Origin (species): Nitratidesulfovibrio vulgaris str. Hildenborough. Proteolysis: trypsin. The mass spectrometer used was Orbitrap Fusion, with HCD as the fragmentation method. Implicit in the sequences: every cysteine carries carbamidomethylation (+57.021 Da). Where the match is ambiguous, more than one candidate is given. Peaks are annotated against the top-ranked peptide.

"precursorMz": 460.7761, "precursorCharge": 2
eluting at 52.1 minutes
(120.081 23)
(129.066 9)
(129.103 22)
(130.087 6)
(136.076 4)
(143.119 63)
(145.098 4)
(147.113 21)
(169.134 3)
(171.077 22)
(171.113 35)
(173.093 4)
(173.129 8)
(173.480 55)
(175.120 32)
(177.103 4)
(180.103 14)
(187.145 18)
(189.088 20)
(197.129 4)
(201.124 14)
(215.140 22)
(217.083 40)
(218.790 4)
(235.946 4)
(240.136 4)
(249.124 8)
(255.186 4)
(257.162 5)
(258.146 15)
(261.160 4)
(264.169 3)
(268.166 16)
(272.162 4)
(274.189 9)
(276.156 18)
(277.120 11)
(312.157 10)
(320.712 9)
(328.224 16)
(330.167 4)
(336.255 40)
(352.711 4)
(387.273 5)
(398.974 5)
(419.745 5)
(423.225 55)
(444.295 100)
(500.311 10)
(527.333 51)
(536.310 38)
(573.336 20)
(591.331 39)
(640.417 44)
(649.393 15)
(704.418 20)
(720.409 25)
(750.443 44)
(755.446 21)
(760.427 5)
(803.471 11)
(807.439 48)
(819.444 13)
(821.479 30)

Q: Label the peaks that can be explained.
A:
m/z 143.119: a2
m/z 423.225: y3
m/z 750.443: y6
m/z 536.310: y4
m/z 171.113: b2
m/z 821.479: y7
m/z 120.081: imm(F)
m/z 129.103: y1-18
m/z 147.113: y1
m/z 276.156: y2
m/z 328.224: internal TLI
m/z 649.393: y5
m/z 258.146: y2-18
m/z 803.471: y7-18
m/z 130.087: y1-17
m/z 272.162: b3

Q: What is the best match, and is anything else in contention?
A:
- VATLIFEK (firm, 99%)
Probable second peptide in the scan: TDLM[+15.9949]GLVR, 2+, precursor 460.75. Ions: y1 175.120, b2 217.083, y2 274.189, b3 330.167, y3 387.273, y4 444.295, y5 591.331, y6 704.418, y7 819.444